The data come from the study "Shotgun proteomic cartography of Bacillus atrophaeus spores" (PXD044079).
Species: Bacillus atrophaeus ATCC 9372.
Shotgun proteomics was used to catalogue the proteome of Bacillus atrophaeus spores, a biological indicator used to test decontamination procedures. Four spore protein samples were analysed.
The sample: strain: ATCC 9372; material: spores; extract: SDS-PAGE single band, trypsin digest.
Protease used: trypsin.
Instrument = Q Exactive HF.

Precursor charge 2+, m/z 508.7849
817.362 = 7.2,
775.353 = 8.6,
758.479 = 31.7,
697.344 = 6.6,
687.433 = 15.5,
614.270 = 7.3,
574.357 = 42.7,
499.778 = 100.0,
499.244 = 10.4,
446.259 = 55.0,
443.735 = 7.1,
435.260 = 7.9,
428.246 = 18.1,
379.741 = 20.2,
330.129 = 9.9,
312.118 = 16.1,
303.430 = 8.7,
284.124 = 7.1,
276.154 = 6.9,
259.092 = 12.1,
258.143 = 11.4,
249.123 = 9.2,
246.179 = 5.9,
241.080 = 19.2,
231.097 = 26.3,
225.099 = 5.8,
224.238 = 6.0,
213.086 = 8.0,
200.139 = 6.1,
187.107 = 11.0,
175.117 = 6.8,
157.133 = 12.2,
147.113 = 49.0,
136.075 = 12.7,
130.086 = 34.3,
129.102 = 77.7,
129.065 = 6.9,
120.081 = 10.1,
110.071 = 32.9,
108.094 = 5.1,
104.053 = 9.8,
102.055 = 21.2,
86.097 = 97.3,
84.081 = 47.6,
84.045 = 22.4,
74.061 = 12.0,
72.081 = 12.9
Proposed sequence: EEALKGLEK (99%)
Modified residues: none
Elemental formula: C44H77N11O16
Calculated mass: 1015.5550 Da
Error: +0.3 ppm
Bond coverage: 6 of 8
From protein: Ribosome-binding factor A (rbfA, A0ABM5LWF5)
Protein positions: 60-68
Protein's organism: Bacillus atrophaeus
Neutral mass: 1015.555 Da
Residues the ladder does not order: G6-L7
Annotated peaks: y1 147.113 | y2 276.154 | y4 446.259 | y5 574.357 | y6 687.433 | y7 758.479 | y7^2 379.741 | b2 259.092 | b3 330.129 | y1-18 129.102 | y1-17 130.086 | y2-18 258.143 | y4-18 428.246 | y8-18^2 435.260 | b2-18 241.080 | b3-18 312.118 | a1 102.055 | a2 231.097 | parent-18^2 499.778 | immonium E-18 84.045 | immonium K-17 84.081 | immonium L/I 86.097